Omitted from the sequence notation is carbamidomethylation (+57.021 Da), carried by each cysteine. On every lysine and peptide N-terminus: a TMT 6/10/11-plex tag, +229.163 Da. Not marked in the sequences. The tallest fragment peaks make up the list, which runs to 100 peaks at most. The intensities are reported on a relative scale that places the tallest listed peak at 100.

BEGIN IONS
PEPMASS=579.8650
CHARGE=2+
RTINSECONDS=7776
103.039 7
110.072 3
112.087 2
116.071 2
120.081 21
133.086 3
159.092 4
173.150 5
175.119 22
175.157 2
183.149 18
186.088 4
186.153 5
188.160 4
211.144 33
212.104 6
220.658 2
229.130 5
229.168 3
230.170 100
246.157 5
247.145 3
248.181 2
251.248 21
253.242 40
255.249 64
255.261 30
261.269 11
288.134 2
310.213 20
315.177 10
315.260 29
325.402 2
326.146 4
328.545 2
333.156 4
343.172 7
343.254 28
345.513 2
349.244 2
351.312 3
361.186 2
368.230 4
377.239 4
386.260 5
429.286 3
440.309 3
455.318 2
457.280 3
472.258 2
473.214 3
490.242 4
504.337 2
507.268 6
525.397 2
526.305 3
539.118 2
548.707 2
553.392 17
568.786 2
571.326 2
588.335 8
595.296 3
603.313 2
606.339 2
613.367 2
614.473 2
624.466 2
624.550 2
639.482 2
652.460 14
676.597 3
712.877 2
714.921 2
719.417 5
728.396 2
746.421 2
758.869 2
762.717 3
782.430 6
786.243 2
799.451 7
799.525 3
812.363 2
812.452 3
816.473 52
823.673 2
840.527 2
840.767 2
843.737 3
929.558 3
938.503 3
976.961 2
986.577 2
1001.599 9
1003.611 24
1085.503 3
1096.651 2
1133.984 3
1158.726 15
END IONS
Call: LPLVFNAR, firm
Mass error: +2.7 ppm; Explained intensity: 46%; From protein: UDP-glucuronosyltransferase (A0A3Q2ED35); Organism: Cyprinodon variegatus; Observed mass: 1157.715 Da
Labelled peaks:
m/z 112.087: immonium R-NH3
m/z 120.081: immonium F
m/z 175.119: y1
m/z 229.130: y2-NH3
m/z 230.170: whole tag
m/z 246.157: y2
m/z 310.213: int PLV
m/z 315.260: a1
m/z 333.156: int FNA
m/z 343.172: y3-NH3
m/z 343.254: b1
m/z 361.186: int VFN
m/z 440.309: b2
m/z 457.280: int PLVF
m/z 490.242: y4-NH3
m/z 507.268: y4
m/z 525.397: a3
m/z 553.392: b3
m/z 571.326: int PLVFN
m/z 606.339: y5
m/z 624.466: a4
m/z 652.460: b4
m/z 719.417: y6
m/z 799.451: y7-NH3
m/z 799.525: b5
m/z 816.473: y7
m/z 1158.726: p

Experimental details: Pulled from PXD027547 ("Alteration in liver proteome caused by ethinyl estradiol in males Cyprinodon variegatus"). Taxonomy: Cyprinodon variegatus. The sample: run type: fraction series; material: liver; sex: male; TMT mix: 5 ethinyl estradiol 100 ng/L pools and 5 solvent control (DMSO) pools; time: 7 days exposure. Protease for the digest: trypsin. Tandem mass spectra were obtained on LTQ Orbitrap Elite.